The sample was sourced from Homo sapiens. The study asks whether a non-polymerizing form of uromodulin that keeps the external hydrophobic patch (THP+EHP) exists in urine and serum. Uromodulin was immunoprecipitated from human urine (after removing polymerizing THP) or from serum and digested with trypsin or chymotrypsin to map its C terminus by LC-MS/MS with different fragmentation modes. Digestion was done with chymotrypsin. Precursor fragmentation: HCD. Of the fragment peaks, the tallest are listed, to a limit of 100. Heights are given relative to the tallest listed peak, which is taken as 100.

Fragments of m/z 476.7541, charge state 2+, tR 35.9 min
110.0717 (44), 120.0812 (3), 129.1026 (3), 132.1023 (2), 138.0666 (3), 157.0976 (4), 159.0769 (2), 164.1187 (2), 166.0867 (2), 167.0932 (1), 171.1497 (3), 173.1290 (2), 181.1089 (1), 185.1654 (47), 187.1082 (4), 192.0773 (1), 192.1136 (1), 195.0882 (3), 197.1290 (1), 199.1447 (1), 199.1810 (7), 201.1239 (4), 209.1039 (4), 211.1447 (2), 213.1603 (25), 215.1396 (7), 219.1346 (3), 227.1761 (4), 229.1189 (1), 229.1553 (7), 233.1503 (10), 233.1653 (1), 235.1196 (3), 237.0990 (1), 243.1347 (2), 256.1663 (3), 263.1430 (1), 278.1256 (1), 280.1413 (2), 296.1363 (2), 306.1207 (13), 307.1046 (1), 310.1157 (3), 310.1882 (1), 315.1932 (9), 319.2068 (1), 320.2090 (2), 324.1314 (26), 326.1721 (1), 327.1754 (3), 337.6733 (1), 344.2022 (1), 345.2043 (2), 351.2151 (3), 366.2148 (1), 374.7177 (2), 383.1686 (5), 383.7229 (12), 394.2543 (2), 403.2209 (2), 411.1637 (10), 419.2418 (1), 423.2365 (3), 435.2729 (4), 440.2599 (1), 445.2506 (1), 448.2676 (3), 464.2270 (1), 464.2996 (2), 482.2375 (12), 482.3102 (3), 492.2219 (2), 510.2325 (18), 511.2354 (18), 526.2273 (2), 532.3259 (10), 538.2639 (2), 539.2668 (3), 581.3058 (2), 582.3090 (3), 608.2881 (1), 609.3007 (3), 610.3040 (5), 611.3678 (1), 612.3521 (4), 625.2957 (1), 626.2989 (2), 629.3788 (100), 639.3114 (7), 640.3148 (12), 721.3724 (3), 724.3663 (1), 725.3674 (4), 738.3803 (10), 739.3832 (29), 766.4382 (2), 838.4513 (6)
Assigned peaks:
166.0867,y1 +F
435.2729,y3 +RL
532.3259,y4 +P
629.3788,y5 +P
315.1932,y5^2
766.4382,y6 +H
383.7229,y6^2
419.2418,y7^2 +A
324.1314,b3 +DAH
337.6733,b6^2 +PPR
612.3521,y5-NH3
306.1207,b3-H2O
159.0769,a2
296.1363,a3
351.2151,internal PPR
464.2996,internal PPRL
110.0717,Imm-H
120.0812,Imm-F
First choice: DAHPPRLF, 0.99
Mods: none; Elemental formula: C44H65N13O11; Monoisotopic mass: 951.4926 Da; Precursor mass error: +1.0 ppm; Matched intensity: 39%; Bond coverage: 7 of 7; Observed mass: 951.494 Da; Specificity: one end was not made by the enzyme; Order taken from the database: none